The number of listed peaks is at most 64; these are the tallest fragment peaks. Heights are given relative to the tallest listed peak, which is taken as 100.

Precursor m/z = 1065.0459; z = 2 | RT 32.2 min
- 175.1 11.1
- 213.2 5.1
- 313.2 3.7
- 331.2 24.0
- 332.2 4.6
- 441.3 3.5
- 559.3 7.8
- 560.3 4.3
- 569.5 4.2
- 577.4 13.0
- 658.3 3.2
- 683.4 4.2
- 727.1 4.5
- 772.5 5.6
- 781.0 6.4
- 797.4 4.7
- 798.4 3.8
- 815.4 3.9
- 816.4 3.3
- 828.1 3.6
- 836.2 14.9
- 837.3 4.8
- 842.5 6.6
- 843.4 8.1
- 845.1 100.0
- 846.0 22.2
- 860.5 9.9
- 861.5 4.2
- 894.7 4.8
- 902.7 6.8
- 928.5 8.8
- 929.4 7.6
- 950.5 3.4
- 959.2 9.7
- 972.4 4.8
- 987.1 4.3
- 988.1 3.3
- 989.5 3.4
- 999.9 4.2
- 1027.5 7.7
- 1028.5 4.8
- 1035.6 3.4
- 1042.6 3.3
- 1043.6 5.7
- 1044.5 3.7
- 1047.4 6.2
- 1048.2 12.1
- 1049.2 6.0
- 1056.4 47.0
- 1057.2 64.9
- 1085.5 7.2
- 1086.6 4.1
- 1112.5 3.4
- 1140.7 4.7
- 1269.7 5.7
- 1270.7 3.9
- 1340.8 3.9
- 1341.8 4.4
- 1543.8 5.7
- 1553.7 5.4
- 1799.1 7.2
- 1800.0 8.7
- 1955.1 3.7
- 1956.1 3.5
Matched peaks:
845.1  y14²⁺
1056.4  prec-H2O²⁺
331.2  y2
836.2  y14-H2O²⁺
577.4  y4
175.1  y1
860.5  y7
959.2  y16²⁺
928.5  b8
843.4  y7-NH3
559.3  y4-H2O
1027.5  b9
1085.5  y9-NH3
781.0  y13²⁺
1543.8  y13-NH3
1269.7  b11
213.2  b2
1028.5  b9 M+1
972.4  y8-NH3
1140.7  b10
797.4  b7
861.5  y7 M+1
683.4  b6
569.5  b5
1086.6  y9-NH3 M+1
1340.8  b12
1270.7  b11 M+1
313.2  y2-H2O
1955.1  b17
1956.1  b17 M+1
441.3  b4
989.5  y8
Candidate: LVLDKNNMVIEAPDMDRR
Assignment confidence: 99%
Next best: none in contention
Elemental formula: C89H153N27O29S2; Precursor error: +0.2 ppm; Cleavages seen: 13 of 17

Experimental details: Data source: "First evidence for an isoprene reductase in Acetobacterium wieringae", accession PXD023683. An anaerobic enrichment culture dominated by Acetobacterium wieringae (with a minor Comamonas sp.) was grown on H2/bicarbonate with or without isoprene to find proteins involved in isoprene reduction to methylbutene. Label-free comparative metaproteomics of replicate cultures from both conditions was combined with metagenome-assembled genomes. Experimental condition: organism: enrichment culture (Acetobacterium wieringae and Comamonas sp.); material: cells; medium: H2/bicarbonate minimal medium; treatment: isoprene; time: 10 days. Proteolysis: trypsin. Mass spectrometer Orbitrap Fusion Lumos, fragmentation HCD. Low-resolution MS/MS; allow 0.5 m/z on fragment masses.